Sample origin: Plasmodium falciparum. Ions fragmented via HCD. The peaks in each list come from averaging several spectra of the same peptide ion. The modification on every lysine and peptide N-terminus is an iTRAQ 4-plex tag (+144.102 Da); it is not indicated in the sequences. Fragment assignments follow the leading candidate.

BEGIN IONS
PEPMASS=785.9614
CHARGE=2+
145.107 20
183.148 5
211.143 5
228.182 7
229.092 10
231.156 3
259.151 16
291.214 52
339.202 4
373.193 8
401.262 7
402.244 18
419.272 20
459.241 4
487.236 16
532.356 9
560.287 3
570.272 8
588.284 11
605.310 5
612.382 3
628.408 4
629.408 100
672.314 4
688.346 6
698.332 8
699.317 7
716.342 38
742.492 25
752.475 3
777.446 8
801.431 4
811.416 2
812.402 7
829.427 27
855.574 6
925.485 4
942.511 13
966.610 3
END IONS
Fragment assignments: [(291.214, "y(1) +K"), (419.272, "y(2) +Q"), (532.356, "y(3) +L"), (629.408, "y(4) +P"), (742.492, "y(5) +L"), (855.574, "y(6) +I"), (259.151, "b(1) +N"), (373.193, "b(2) +N"), (487.236, "b(3) +N"), (588.284, "b(4) +T"), (716.342, "b(5) +Q"), (829.427, "b(6) +I"), (942.511, "b(7) +L"), (401.262, "y(2)-18"), (402.244, "y(2)-17"), (612.382, "y(4)-17"), (966.610, "y(7)-17"), (570.272, "b(4)-18"), (698.332, "b(5)-18"), (699.317, "b(5)-17"), (811.416, "b(6)-18"), (812.402, "b(6)-17"), (925.485, "b(7)-17"), (231.156, "a(1)"), (459.241, "a(3)"), (560.287, "a(4)"), (688.346, "a(5)"), (801.431, "a(6)"), (777.446, "precursor-17^2"), (183.148, "int(LP-28)"), (211.143, "int(LP)"), (229.092, "int(NN)"), (339.202, "int(PLQ)"), (145.107, "intact tag")]
Assignment: NNNTQILPLQK (firm)
Modified residues: only the fixed ones; Molecular formula: C63[13C]6H119N19[15N]2O20; Matched intensity: 96%; Bond coverage: 10 of 10; Residues the ladder does not order: none